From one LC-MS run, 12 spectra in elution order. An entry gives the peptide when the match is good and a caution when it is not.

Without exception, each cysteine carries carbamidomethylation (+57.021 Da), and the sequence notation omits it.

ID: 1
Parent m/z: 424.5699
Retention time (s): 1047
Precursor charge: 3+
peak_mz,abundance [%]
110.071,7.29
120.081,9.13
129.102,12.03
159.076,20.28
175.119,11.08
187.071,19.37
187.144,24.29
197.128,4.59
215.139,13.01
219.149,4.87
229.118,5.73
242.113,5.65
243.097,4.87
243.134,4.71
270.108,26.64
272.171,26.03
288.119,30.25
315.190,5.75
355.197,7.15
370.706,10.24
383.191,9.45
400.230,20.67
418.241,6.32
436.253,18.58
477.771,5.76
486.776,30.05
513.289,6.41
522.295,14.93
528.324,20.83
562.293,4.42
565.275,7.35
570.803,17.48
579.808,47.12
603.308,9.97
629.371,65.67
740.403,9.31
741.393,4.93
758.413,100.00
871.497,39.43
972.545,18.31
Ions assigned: 159.076 [int N[Deamidated]A-CO]; 175.119 [y1]; 187.071 [int N[Deamidated]A]; 187.144 [int TL-CO]; 197.128 [int TL-H2O]; 215.139 [int TL]; 229.118 [b2]; 243.134 [int LE]; 270.108 [int N[Deamidated]AT-H2O]; 272.171 [y2]; 288.119 [int N[Deamidated]AT]; 315.190 [y5^2]; 370.706 [y6-H2O^2]; 383.191 [b4-H2O]; 400.230 [y3]; 436.253 [y7^2]; 477.771 [y8-H2O^2]; 486.776 [y8^2]; 513.289 [y9-H2O^2]; 522.295 [y9^2]; 528.324 [y4]; 570.803 [y10-H2O^2]; 579.808 [y10^2]; 629.371 [y5]; 740.403 [y6-H2O]; 741.393 [y6-NH3]; 758.413 [y6]; 871.497 [y7]; 972.545 [y8]
What it could be:
1. IN[Deamidated]ATLETKQPR, very strong, 99%

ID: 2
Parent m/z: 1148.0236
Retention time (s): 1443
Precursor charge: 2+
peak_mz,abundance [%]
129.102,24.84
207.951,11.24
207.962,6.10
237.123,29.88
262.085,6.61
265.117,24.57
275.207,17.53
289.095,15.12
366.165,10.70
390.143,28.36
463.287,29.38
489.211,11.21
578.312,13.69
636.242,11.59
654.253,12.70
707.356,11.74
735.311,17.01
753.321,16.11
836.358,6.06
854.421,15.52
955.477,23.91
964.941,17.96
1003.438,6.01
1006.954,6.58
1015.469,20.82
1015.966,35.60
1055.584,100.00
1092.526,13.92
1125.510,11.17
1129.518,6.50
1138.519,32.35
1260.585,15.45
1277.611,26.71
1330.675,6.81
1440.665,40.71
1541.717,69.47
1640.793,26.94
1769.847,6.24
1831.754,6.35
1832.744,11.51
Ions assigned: 129.102 [y1-H2O]; 237.123 [a2]; 262.085 [int TC]; 265.117 [b2]; 275.207 [y2]; 289.095 [int CQ]; 366.165 [b3]; 390.143 [int TCQ]; 463.287 [y4]; 489.211 [int TCQV]; 578.312 [y5]; 636.242 [b5-H2O]; 654.253 [b5]; 707.356 [y6]; 735.311 [b6-H2O]; 753.321 [b6]; 836.358 [b7-H2O]; 854.421 [y7]; 955.477 [y8]; 964.941 [y16^2]; 1006.954 [y17-NH3^2]; 1015.469 [y17^2]; 1015.966 [y17^2 iso1]; 1092.526 [y9]; 1138.519 [prec-H2O^2]; 1260.585 [y11-NH3]; 1277.611 [y11]; 1440.665 [y12]; 1541.717 [y13]; 1640.793 [y14]; 1831.754 [b15]; 1832.744 [b15 iso1]
What it could be:
1. TYTCQVTYQGHTFEDSTKK picked at isotope +1, moderate, 80%
2. TYTCQVTYQGHTFQ[Deamidated]DSTKK picked at isotope +1, very weak, 10%

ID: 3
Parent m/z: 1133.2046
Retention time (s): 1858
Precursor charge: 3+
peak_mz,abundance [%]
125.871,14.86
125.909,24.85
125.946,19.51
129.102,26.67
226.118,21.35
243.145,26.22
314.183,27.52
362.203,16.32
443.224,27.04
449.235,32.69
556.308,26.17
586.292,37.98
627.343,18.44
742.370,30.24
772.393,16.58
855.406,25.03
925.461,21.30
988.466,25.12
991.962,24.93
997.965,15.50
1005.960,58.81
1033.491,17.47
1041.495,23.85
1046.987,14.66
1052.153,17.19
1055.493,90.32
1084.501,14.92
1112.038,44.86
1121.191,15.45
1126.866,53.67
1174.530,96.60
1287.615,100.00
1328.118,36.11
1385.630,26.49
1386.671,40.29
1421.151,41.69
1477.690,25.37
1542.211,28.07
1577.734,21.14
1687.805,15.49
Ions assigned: 129.102 [y1-H2O]; 226.118 [b2-NH3]; 243.145 [b2]; 314.183 [b3]; 362.203 [y4]; 443.224 [b4]; 449.235 [y5]; 556.308 [b5]; 586.292 [y6]; 627.343 [b6]; 742.370 [b7]; 772.393 [y8]; 855.406 [y17^2]; 988.466 [y10]; 997.965 [y20^2]; 1005.960 [b19^2]; 1033.491 [y21^2]; 1046.987 [b20-NH3^2]; 1052.153 [y31^3]; 1055.493 [b20^2]; 1112.038 [b21^2]; 1126.866 [prec-H2O^3]; 1174.530 [y12]; 1287.615 [y13]; 1328.118 [y26^2]; 1385.630 [y27^2]; 1386.671 [y14]; 1421.151 [y28^2]; 1477.690 [y29^2]; 1542.211 [y30^2]; 1577.734 [y31^2]; 1687.805 [b16]
What it could be:
1. NKAELADSMKNEAGIDEGHVIGESESVHSGASK picked at isotope +1, very strong, 99%

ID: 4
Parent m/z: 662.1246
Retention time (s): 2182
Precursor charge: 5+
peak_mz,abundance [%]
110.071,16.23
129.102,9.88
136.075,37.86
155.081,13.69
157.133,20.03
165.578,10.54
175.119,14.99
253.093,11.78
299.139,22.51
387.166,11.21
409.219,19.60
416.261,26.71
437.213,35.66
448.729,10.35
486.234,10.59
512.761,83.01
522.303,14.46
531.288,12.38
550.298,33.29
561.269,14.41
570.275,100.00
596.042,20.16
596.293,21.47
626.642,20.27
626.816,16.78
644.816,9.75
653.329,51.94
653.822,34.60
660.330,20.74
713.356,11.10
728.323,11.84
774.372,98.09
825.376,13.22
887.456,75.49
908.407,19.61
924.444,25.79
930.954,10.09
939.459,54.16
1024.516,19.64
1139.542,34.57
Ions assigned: 110.071 [immonium H]; 129.102 [y1-H2O]; 136.075 [immonium Y]; 299.139 [a2]; 626.642 [y17^3]; 713.356 [y6]; 728.323 [b6]; 825.376 [b7]; 924.444 [b8]; 930.954 [y17-NH3^2]; 939.459 [y17^2]
What it could be:
1. YYGTKDPVPGYSVPAAEHSTITAWGKDHEK picked at isotope +2, weak, 60%

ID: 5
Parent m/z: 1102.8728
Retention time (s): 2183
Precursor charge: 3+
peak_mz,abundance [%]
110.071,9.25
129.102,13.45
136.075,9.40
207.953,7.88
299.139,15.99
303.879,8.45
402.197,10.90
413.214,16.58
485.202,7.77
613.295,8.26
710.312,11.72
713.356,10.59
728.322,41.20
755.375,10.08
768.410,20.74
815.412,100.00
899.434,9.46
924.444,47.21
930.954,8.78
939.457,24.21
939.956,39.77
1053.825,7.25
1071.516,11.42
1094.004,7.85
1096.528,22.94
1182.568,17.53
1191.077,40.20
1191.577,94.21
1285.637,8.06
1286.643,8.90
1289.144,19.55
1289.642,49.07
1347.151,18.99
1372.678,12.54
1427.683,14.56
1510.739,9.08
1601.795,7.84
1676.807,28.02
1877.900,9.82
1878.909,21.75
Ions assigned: 110.071 [immonium H]; 129.102 [y1-H2O]; 136.075 [immonium Y]; 299.139 [a2]; 402.197 [int GTKD]; 413.214 [y3]; 485.202 [b4]; 613.295 [b5]; 710.312 [b6-H2O]; 713.356 [y6]; 728.322 [b6]; 755.375 [y13^2]; 899.434 [y7]; 924.444 [b8]; 930.954 [y17-NH3^2]; 939.457 [y17^2]; 939.956 [y17^2 iso1]; 1071.516 [y9]; 1096.528 [prec-NH3^3]; 1182.568 [y22-NH3^2]; 1191.077 [y22^2]; 1191.577 [y22^2 iso1]; 1285.637 [y11]; 1286.643 [y11 iso1]; 1289.144 [y24^2]; 1289.642 [y24^2 iso1]; 1372.678 [y12]; 1427.683 [b13]; 1877.900 [y17]; 1878.909 [y17 iso1]
What it could be:
1. YYGTKDPVPGYSVPAAEHSTITAWGKDHEK picked at isotope +2, strong, 90%

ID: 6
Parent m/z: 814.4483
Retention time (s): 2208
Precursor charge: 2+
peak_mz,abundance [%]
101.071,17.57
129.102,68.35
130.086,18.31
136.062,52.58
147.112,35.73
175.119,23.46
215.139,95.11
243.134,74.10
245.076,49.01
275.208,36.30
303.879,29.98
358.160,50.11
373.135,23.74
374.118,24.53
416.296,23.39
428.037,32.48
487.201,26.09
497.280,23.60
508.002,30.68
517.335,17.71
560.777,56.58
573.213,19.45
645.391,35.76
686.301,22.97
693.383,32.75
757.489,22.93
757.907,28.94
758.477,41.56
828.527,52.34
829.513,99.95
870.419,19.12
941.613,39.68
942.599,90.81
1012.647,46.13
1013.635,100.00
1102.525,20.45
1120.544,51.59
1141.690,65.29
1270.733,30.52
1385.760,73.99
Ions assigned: 101.071 [immonium Q]; 129.102 [y1-H2O]; 130.086 [y1-NH3]; 147.112 [y1]; 215.139 [a2]; 243.134 [b2]; 245.076 [int ED]; 275.208 [y2]; 358.160 [b3]; 373.135 [int DEQ]; 374.118 [int EDE]; 487.201 [b4]; 517.335 [y4]; 645.391 [y5]; 686.301 [b6]; 693.383 [y12^2]; 757.907 [y13^2]; 758.477 [y6]; 829.513 [y7]; 870.419 [b8]; 942.599 [y8]; 1013.635 [y9]; 1141.690 [y10]; 1270.733 [y11]; 1385.760 [y12]
What it could be:
1. IEDEQALAIQLQ[Deamidated]KK, very strong, 98%

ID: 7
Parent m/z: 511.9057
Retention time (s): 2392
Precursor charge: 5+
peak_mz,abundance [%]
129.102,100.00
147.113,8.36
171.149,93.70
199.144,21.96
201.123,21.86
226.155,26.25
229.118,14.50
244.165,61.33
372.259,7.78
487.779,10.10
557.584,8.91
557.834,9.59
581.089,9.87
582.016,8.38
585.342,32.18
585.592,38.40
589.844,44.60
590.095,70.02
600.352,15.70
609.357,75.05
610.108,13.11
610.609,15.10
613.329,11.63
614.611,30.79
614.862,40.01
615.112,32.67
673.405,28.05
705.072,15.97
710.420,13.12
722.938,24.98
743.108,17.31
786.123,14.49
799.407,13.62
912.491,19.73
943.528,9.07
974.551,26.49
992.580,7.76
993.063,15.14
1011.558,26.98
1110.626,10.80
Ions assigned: 129.102 [y1-H2O]; 147.113 [y1]; 171.149 [a2]; 199.144 [b2]; 226.155 [y2-H2O]; 244.165 [y2]; 372.259 [y3]; 582.016 [y14^3]; 600.352 [y10-H2O^2]; 609.357 [y10^2]; 673.405 [y11^2]; 722.938 [y12^2]; 743.108 [y18^3]; 786.123 [y19^3]; 1110.626 [b9]
What it could be:
1. VVEVIRDWLVKPIRDQHVKPK picked at isotope +1, strong, 90%

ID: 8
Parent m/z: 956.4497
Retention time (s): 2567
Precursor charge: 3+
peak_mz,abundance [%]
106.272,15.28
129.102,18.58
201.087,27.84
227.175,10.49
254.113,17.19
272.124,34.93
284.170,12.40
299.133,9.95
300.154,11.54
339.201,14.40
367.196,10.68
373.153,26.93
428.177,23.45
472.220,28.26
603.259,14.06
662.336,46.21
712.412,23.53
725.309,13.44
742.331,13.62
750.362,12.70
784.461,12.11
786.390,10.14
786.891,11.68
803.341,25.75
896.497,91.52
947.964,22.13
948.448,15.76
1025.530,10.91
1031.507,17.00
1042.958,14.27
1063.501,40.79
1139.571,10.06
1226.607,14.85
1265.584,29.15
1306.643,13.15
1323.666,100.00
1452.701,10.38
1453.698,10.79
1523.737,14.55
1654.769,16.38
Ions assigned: 129.102 [y1-H2O]; 201.087 [b2]; 254.113 [b3-H2O]; 272.124 [b3]; 284.170 [y2]; 299.133 [int PSN]; 300.154 [int ALN[Deamidated]]; 367.196 [b4-H2O]; 373.153 [int QPM[Oxidation]]; 428.177 [int EPSN]; 472.220 [int PM[Oxidation]QV]; 603.259 [int PM[Oxidation]QVM]; 662.336 [y12^2]; 712.412 [y6]; 725.309 [b7-NH3]; 742.331 [b7]; 896.497 [y8]; 1025.530 [y9]; 1031.507 [y19-CH4SO^2]; 1063.501 [y19^2]; 1139.571 [y10]; 1226.607 [y11]; 1306.643 [y12-NH3]; 1323.666 [y12]; 1452.701 [y13]; 1453.698 [y13 iso1]; 1523.737 [y14]; 1654.769 [y15]
What it could be:
1. EAALN[Deamidated]NQPM[Oxidation]QVMAEPSNEPSPALFHK, weak, 50%
2. EAALNNQ[Deamidated]PM[Oxidation]QVMAEPSNEPSPALFHK, very weak, 20%
3. EAALNN[Deamidated]QPM[Oxidation]QVMAEPSNEPSPALFHK, very weak, 20%
4. EAALN[Deamidated]NQPMQVM[Oxidation]AEPSNEPSPALFHK, very weak, 5%

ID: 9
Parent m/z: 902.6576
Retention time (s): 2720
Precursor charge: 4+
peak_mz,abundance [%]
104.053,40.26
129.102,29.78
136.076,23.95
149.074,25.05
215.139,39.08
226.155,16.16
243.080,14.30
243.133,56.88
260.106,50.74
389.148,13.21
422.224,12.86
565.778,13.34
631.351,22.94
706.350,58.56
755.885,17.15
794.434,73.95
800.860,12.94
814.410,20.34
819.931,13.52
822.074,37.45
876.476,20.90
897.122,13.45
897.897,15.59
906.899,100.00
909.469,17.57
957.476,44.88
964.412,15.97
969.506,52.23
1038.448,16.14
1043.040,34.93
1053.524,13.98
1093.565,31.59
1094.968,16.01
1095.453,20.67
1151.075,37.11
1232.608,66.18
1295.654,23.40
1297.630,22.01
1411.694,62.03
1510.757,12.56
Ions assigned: 104.053 [immonium M]; 129.102 [y1-H2O]; 136.076 [immonium Y]; 243.080 [b2-NH3]; 260.106 [b2]; 389.148 [b3]; 422.224 [y4]; 794.434 [y7]; 800.860 [y14^2]; 814.410 [b7]; 897.897 [prec-NH3^4]; 906.899 [y16^2]; 909.469 [y8]; 964.412 [y17^2]; 1094.968 [y19^2]
What it could be:
1. MQESPKLPQQSYNFDPDTCDESVDPFKTSSK picked at isotope +2, strong, 90%

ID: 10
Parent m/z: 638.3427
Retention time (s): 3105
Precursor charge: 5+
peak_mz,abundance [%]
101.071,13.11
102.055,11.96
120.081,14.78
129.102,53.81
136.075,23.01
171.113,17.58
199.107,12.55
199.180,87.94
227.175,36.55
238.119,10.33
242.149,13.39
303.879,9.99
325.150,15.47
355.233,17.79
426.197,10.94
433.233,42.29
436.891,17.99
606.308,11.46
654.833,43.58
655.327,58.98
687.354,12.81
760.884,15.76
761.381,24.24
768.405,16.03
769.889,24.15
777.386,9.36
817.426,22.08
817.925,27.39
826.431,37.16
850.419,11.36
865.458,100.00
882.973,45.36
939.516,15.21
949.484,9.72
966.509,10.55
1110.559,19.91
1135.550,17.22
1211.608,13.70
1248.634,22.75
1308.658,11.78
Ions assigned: 101.071 [immonium Q]; 120.081 [immonium F]; 129.102 [y1-H2O]; 136.075 [immonium Y]; 171.113 [int LG]; 199.107 [int PT]; 199.180 [a2]; 227.175 [b2]; 242.149 [int IQ]; 355.233 [b3]; 433.233 [y7^2]; 436.891 [y12^3]; 606.308 [y11^2]; 654.833 [y12^2]; 655.327 [y5]; 768.405 [y6]; 865.458 [y7]; 882.973 [b15^2]; 939.516 [b16^2]; 949.484 [y8-NH3]; 966.509 [y8]; 1110.559 [y10]; 1211.608 [y11]; 1308.658 [y12]
What it could be:
1. IIQFKPGQDRYFTLGLPTGSTPLGCYKK picked at isotope +2, strong, 90%

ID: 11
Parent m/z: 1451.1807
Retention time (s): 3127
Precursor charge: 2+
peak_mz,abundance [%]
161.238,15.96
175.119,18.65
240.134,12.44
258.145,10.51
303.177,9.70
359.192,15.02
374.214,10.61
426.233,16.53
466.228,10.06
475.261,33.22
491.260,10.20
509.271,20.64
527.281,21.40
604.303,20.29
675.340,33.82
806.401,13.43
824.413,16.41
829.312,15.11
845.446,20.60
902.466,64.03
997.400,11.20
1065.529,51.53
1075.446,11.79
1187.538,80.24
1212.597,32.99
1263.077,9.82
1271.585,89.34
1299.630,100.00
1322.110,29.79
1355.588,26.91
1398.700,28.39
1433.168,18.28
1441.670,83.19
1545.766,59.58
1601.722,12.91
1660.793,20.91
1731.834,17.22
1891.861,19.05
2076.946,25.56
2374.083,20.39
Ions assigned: 175.119 [y1]; 240.134 [b2-H2O]; 258.145 [b2]; 303.177 [y2]; 359.192 [b3]; 374.214 [y3]; 466.228 [int PAPAE]; 475.261 [y4]; 509.271 [b5-H2O]; 527.281 [b5]; 604.303 [y5]; 675.340 [y6]; 806.401 [b8-H2O]; 824.413 [b8]; 845.446 [y8]; 902.466 [y9]; 1065.529 [y10]; 1187.538 [y22^2]; 1212.597 [y11]; 1263.077 [y24-NH3^2]; 1271.585 [y24^2]; 1299.630 [y12]; 1322.110 [y25^2]; 1355.588 [b13]; 1398.700 [y13]; 1441.670 [prec-H2O^2]; 1545.766 [y14]; 1601.722 [b15]; 1660.793 [y15]; 1731.834 [y16]; 1891.861 [y17]; 2076.946 [y19]; 2374.083 [y22]
What it could be:
1. EKTPAPAEGQCADFVSFYGGLAETAQR picked at isotope +1, very strong, 99%

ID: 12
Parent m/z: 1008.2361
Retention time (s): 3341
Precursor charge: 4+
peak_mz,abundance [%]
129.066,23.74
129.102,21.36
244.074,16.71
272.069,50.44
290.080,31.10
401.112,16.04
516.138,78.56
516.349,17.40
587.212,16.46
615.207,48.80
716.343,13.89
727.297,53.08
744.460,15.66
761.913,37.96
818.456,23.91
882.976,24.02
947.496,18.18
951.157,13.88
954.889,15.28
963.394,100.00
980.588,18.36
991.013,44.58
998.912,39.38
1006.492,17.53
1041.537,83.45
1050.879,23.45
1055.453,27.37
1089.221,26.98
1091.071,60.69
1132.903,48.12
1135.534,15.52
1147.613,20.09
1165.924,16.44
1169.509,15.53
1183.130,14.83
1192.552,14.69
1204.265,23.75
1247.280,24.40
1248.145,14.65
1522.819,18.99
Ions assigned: 129.102 [y1-H2O]; 272.069 [b2-H2O]; 290.080 [b2]; 401.112 [b3-H2O]; 516.138 [b4-H2O]; 516.349 [y4]; 615.207 [b5-H2O]; 744.460 [y6]; 761.913 [y13^2]; 818.456 [y14^2]; 882.976 [y15^2]; 947.496 [y16^2]; 951.157 [y25^3]; 980.588 [y8]; 991.013 [y17^2]; 1041.537 [y18^2]; 1050.879 [y27^3]; 1089.221 [y28^3]; 1091.071 [y19^2]; 1132.903 [y29^3]; 1147.613 [y20^2]; 1165.924 [y30^3]; 1183.130 [y21^2]; 1204.265 [y31^3]; 1247.280 [y32^3]; 1522.819 [y13]
What it could be:
1. ECEDVMDWINDKEAIVTSEELGQDLEHVEVLQKK picked at isotope +1, very strong, 98%

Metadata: Taxonomy: Homo sapiens. Sample details: material: right atrium biopsy; clinical group: mitral valve regurgitation; fraction: 8. Proteins were proteolysed with trypsin. Setup: Q Exactive, HCD.